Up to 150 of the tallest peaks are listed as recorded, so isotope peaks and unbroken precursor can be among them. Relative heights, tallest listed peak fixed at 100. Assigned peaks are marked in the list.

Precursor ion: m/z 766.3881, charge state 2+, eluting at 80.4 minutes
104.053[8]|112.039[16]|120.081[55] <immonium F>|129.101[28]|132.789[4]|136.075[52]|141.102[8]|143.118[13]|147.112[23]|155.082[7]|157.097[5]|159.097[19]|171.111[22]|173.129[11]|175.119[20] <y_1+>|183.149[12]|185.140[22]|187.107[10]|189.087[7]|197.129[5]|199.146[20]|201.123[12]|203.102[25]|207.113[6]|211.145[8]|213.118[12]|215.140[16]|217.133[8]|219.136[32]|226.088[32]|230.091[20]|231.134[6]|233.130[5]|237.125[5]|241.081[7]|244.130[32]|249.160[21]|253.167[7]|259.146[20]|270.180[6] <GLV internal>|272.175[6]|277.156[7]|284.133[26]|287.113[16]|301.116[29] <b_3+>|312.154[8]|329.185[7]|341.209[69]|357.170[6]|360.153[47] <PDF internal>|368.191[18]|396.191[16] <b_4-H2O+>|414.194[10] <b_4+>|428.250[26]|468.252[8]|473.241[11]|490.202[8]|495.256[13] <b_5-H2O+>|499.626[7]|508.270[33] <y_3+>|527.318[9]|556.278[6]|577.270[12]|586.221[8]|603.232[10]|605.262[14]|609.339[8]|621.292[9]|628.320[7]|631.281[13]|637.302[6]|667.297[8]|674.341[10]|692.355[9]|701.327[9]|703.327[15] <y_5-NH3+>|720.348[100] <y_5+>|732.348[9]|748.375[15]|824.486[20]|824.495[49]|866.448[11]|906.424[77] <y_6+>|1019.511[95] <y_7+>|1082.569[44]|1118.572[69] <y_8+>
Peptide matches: {"ENGLVLWPDFWR": "secure, 99%"}
Modified residues: none
Chemical formula: C74H102N18O18
Monoisotopic mass: 1530.7619 Da
Bonds covered: 7 of 11
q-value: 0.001

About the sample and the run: Digestion was done with trypsin.